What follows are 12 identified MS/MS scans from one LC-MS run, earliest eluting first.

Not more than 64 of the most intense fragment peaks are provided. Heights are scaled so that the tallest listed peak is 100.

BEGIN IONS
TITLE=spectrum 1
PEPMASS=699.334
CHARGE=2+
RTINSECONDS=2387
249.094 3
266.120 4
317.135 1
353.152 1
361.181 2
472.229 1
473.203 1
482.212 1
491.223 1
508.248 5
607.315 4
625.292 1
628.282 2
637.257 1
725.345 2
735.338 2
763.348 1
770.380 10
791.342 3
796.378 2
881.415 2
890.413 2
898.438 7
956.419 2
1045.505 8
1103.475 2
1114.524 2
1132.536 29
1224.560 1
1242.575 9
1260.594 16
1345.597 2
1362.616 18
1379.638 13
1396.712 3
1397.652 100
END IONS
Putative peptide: HQSFQYVFGER
Confidence: confident, 99%
Could also be: none close
Monoisotopic mass: 1396.6524 Da | Residues the ladder does not order: G9-R11
Matched peaks:
* 249.09 = b2-NH3
* 266.12 = b2
* 353.15 = b3
* 361.18 = y3
* 482.21 = b4-H2O
* 491.22 = y4-NH3
* 508.25 = y4
* 607.32 = y5
* 628.28 = b5
* 763.35 = a6
* 770.38 = y6
* 791.34 = b6
* 881.42 = y7-NH3
* 890.41 = b7
* 898.44 = y7
* 1045.51 = y8
* 1114.52 = y9-H2O
* 1132.54 = y9
* 1242.58 = y10-H2O
* 1260.59 = y10
* 1397.65 = precursor

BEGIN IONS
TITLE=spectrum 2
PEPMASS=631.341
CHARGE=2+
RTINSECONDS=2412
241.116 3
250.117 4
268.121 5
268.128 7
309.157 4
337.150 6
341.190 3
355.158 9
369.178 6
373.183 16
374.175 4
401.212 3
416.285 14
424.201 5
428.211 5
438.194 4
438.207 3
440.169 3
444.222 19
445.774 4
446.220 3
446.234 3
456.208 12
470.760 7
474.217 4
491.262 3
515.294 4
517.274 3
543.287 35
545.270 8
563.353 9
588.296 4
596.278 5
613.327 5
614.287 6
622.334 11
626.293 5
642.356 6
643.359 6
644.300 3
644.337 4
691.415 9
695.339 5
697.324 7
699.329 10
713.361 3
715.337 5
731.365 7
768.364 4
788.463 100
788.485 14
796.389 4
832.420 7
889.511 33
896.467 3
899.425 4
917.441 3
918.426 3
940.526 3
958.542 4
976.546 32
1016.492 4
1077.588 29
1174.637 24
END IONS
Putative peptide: SPTSTPQFAVVK
Confidence: confident, 99%
Could also be: none close
Monoisotopic mass: 1260.6714 Da | Residues the ladder does not order: V11-K12
Matched peaks:
* 268.13 = b3-H2O
* 355.16 = b4-H2O
* 373.18 = internal PQF
* 416.29 = y4
* 444.22 = internal PQFA
* 446.22 = a5
* 456.21 = b5-H2O
* 474.22 = b5
* 543.29 = internal PQFAV
* 563.35 = y5
* 622.33 = precursor-H2O^2
* 642.36 = internal PQFAVV
* 691.42 = y6
* 699.33 = b7
* 788.46 = y7
* 889.51 = y8
* 899.43 = b9-H2O
* 917.44 = b9
* 958.54 = y9-H2O
* 976.55 = y9
* 1016.49 = b10
* 1077.59 = y10
* 1174.64 = y11

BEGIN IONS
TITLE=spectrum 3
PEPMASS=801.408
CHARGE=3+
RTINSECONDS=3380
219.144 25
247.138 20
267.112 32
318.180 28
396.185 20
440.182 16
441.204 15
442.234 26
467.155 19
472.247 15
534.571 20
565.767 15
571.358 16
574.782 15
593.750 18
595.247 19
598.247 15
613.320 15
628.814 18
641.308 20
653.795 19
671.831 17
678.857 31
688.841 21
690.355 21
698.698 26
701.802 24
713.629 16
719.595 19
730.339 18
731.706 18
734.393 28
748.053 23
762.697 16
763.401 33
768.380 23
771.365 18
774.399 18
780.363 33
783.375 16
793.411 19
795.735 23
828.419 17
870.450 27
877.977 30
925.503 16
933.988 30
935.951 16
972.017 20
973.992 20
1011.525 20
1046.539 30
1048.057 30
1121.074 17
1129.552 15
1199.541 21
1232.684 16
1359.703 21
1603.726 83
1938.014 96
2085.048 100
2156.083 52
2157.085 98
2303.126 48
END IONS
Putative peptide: VFAM[Oxidation]ANNLVAVKEEHIC[Carbamidomethyl]EAIK
Confidence: probable, 90%
Could also be: none close
Monoisotopic mass: 2401.2134 Da | Residues the ladder does not order: N6-L8, V9-V11, K12-E14, H15-K21
Matched peaks:
* 318.18 = b3
* 628.81 = y10^2
* 763.40 = y13^2
* 795.74 = precursor-NH3^3
* 870.45 = y7
* 933.99 = y16^2
* 1129.55 = b11-NH3
* 1938.01 = y17
* 2085.05 = y18
* 2156.08 = y19
* 2157.09 = y19+i
* 2303.13 = y20

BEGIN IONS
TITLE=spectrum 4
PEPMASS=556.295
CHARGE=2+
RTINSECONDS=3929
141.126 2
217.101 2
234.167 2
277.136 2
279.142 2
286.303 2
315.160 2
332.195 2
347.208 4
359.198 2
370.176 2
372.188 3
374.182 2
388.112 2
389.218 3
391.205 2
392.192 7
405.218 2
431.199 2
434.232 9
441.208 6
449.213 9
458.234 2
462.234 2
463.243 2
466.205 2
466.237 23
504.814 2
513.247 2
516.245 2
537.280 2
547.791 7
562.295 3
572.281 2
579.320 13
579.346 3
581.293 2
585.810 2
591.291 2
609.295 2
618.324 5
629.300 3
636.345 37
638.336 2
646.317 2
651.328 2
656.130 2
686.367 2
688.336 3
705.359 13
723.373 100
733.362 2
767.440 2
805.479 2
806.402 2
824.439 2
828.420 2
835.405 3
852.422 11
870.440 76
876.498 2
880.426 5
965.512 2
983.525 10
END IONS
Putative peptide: QLFSGLGFSR
Confidence: confident, 99%
Could also be: none close
Monoisotopic mass: 1110.5822 Da | Residues the ladder does not order: G7-R10
Matched peaks:
* 372.19 = b3-NH3
* 389.22 = b3
* 391.21 = y3-H2O
* 392.19 = y3-NH3
* 449.21 = y4-NH3
* 458.23 = b4-H2O
* 466.24 = y4
* 516.25 = b5-NH3
* 562.30 = y5-NH3
* 579.32 = y5
* 636.35 = y6
* 705.36 = y7-H2O
* 723.37 = y7
* 852.42 = y8-H2O
* 870.44 = y8
* 965.51 = y9-H2O
* 983.53 = y9

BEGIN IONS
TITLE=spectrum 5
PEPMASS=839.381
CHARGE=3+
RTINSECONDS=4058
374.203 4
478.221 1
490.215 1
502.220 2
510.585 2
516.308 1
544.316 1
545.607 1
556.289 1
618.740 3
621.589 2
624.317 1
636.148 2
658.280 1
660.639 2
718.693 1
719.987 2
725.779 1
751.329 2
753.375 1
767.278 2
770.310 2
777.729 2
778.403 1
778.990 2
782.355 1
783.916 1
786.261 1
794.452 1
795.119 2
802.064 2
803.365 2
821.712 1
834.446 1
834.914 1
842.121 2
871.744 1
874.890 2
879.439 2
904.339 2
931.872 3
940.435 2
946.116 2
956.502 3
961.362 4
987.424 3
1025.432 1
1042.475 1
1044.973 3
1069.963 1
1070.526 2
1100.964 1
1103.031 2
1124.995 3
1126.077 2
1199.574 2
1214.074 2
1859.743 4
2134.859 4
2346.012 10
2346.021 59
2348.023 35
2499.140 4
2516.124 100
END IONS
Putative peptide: GLPIYIHC[Carbamidomethyl]LTNIC[Carbamidomethyl]GHDEDC[Carbamidomethyl]TK
Confidence: probable, 90%
Could also be: none close
Monoisotopic mass: 2515.1294 Da | Residues the ladder does not order: G1-L2, I4-Y5, C8-C13, D16-K21
Matched peaks:
* 374.20 = internal PIY
* 544.32 = b5
* 767.28 = y6
* 778.40 = b13^2
* 794.45 = b7
* 904.34 = y7
* 961.36 = y8
* 1125.00 = y18^2
* 1859.74 = y15
* 2346.02 = y19
* 2516.12 = precursor

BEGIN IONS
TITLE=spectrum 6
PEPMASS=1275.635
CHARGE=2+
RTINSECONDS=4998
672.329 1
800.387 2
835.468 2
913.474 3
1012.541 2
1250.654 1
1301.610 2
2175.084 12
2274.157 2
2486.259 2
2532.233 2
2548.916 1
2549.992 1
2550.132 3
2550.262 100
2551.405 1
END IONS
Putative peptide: FEVPQAQIVC[Carbamidomethyl]EPGIM[Oxidation]PTTFITR
Confidence: probable, 90%
Could also be: none close
Monoisotopic mass: 2549.2658 Da | Residues the ladder does not order: F1-E2, P4-A6, C10-E11, P12-M15, P16-R22
Matched peaks:
* 672.33 = b6
* 800.39 = b7
* 835.47 = y7
* 913.47 = b8
* 1012.54 = b9
* 1301.61 = b11
* 2175.08 = y19
* 2274.16 = y20
* 2550.26 = precursor

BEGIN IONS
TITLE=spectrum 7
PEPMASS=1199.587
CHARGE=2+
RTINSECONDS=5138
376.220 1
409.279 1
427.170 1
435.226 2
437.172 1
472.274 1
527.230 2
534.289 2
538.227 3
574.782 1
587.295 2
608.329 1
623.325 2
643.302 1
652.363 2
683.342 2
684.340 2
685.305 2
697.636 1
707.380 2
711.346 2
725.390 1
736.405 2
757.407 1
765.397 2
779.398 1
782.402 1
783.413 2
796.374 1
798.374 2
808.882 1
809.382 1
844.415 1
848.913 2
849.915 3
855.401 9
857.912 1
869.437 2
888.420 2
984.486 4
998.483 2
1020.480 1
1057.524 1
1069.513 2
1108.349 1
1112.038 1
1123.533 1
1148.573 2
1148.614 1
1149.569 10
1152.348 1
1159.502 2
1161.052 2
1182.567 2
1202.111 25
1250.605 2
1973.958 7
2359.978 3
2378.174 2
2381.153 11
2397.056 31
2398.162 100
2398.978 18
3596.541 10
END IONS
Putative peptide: IFYSITGPGADQPPVGLFTM[Oxidation]DR
Confidence: probable, 90%
Could also be: none close
Monoisotopic mass: 2397.1675 Da | Residues the ladder does not order: I1-F2, Y3-T6, P8-Q12, P13-V15, T19-R22
Matched peaks:
* 538.23 = y4
* 685.31 = y5
* 707.38 = b6-H2O
* 725.39 = b6
* 782.40 = b7
* 798.37 = y6
* 808.88 = y15^2
* 809.38 = y15^2+i
* 855.40 = y7
* 1069.51 = y20^2
* 1148.57 = y10
* 1250.61 = b12
* 2398.16 = precursor

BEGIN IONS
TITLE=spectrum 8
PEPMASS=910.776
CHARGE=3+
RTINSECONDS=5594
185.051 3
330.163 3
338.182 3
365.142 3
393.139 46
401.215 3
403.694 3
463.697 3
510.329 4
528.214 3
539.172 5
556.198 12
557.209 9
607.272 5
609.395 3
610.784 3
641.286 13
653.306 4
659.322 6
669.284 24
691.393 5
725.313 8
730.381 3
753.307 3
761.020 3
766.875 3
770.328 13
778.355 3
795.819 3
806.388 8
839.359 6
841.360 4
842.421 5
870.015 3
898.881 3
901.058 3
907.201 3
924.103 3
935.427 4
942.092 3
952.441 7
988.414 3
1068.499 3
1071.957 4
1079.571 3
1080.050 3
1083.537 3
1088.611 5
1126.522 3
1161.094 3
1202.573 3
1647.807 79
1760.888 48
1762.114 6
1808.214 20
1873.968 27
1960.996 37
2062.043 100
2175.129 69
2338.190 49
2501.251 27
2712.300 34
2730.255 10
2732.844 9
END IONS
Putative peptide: NDYYLTSLIPVVSSSGLDFPSHYR
Confidence: probable, 90%
Could also be: none close
Monoisotopic mass: 2729.3337 Da | Residues the ladder does not order: N1-D2, P10-D18, P20-H22, Y23-R24
Matched peaks:
* 330.16 = y5^2
* 338.18 = y2
* 365.14 = a3
* 393.14 = b3
* 403.69 = y6^2
* 539.17 = b4-NH3
* 556.20 = b4
* 641.29 = a5
* 659.32 = y5
* 669.28 = b5
* 753.31 = b6-NH3
* 766.88 = y14-H2O^2
* 770.33 = b6
* 806.39 = y6
* 839.36 = b7-H2O
* 952.44 = b8-H2O
* 1083.54 = b9
* 1161.09 = y21-NH3^2
* 1647.81 = y15
* 1760.89 = y16
* 1873.97 = y17
* 1961.00 = y18
* 2062.04 = y19
* 2175.13 = y20
* 2338.19 = y21
* 2501.25 = y22

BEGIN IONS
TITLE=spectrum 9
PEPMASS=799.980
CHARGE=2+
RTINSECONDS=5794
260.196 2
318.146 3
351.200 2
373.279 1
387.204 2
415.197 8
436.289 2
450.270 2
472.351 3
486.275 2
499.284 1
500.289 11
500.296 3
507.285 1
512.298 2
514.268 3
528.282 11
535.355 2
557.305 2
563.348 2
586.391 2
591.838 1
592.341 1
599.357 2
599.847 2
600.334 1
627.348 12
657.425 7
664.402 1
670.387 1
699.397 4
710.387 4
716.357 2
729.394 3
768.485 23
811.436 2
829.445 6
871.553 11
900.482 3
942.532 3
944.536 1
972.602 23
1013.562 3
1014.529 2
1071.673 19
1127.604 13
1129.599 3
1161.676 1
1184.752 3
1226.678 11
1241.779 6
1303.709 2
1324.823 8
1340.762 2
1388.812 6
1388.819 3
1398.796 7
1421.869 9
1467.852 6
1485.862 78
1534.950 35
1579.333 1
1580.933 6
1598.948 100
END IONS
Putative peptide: LPM[Oxidation]GLVTTLANVLLK
Confidence: confident, 99%
Could also be: none close
Monoisotopic mass: 1597.9477 Da | Residues the ladder does not order: L14-K15
Matched peaks:
* 260.20 = y2
* 318.15 = internal M[Oxidation]GL
* 351.20 = b4-CH4SO
* 373.28 = y3
* 387.20 = a4
* 415.20 = b4
* 436.29 = y8^2
* 472.35 = y4
* 500.29 = a5
* 514.27 = internal PM[Oxidation]GLV
* 528.28 = b5
* 586.39 = y5
* 599.36 = a6
* 627.35 = b6
* 657.43 = y6
* 664.40 = b7-CH4SO
* 710.39 = b7-H2O
* 811.44 = b8-H2O
* 829.45 = b8
* 871.55 = y8
* 942.53 = b9
* 972.60 = y9
* 1013.56 = b10
* 1071.67 = y10
* 1127.60 = b11
* 1184.75 = y11
* 1226.68 = b12
* 1241.78 = y12
* 1388.82 = y13
* 1421.87 = y14-CH4SO
* 1467.85 = y14-H2O
* 1485.86 = y14
* 1598.95 = precursor

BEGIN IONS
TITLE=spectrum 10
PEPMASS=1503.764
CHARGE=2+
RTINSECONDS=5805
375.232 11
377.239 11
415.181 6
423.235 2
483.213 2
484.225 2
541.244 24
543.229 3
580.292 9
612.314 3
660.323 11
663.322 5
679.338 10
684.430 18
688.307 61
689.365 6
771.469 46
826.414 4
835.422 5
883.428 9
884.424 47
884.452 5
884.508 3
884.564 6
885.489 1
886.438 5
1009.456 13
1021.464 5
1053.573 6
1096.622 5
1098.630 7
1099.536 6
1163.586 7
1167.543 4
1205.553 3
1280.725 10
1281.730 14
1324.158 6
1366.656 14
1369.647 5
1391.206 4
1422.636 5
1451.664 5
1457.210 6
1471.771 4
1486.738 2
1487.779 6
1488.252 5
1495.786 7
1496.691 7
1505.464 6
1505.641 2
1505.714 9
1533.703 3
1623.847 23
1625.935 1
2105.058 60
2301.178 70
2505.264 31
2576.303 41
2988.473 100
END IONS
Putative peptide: EVMAAGFPVPEGAGAPNMPSPDISPLVTVR
Confidence: probable, 90%
Could also be: none close
Monoisotopic mass: 3005.4991 Da | Residues the ladder does not order: E1-A4, G6-F7, P8-V9, P10-M18, P19-S20, P21-I23, P25-V27, T28-R30
Matched peaks:
* 375.23 = y3
* 484.23 = b5-H2O
* 541.24 = b6-H2O
* 684.43 = y6
* 688.31 = b7-H2O
* 771.47 = y7
* 884.42 = b9-H2O
* 1096.62 = y10
* 1167.54 = b12-H2O
* 1280.73 = y12
* 1281.73 = y12+i
* 2105.06 = y21
* 2301.18 = y23
* 2505.26 = y25
* 2576.30 = y26

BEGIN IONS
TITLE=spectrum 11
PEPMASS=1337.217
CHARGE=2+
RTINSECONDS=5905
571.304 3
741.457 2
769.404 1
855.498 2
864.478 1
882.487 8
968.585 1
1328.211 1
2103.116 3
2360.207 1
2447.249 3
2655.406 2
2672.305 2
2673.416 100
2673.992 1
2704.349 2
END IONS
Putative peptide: LISQEPTLPSDFMFVINPVTGVIR
Confidence: probable, 90%
Could also be: none close
Monoisotopic mass: 2672.4248 Da | Residues the ladder does not order: Q4-E5, P6-T7, P9-V15, P18-R24
Matched peaks:
* 571.30 = b5
* 741.46 = y7
* 769.40 = b7
* 855.50 = y8
* 864.48 = b8-H2O
* 882.49 = b8
* 968.59 = y9
* 1328.21 = precursor-H2O^2
* 2103.12 = y19
* 2360.21 = y21
* 2447.25 = y22
* 2673.42 = precursor

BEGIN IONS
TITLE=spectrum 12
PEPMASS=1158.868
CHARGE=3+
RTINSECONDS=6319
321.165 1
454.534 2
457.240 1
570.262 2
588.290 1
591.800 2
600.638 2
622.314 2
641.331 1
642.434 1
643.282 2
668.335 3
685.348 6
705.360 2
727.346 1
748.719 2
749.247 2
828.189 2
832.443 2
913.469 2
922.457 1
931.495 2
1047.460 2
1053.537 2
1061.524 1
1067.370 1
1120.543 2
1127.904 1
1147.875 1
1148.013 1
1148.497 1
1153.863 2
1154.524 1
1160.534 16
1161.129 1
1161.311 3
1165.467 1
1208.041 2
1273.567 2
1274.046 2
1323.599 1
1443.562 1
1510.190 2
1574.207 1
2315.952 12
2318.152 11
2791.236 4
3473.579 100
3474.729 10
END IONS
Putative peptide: VGTAENIFVEC[Carbamidomethyl]QDC[Carbamidomethyl]TGGNIQVEINVMNHPTK
Confidence: probable, 90%
Could also be: none close
Monoisotopic mass: 3473.6014 Da | Residues the ladder does not order: V1-I7, F8-V9, C11-I19, I23-V25, M26-K31
Matched peaks:
* 591.80 = y10^2
* 641.33 = y11^2
* 685.35 = b7
* 705.36 = y12^2
* 727.35 = y6
* 913.47 = b9-H2O
* 922.46 = y8-H2O
* 931.50 = b9
* 1053.54 = y9
* 1208.04 = y21^2

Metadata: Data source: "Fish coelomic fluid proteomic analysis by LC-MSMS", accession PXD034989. enzyme=trypsin. The peptides were measured on timsTOF Pro.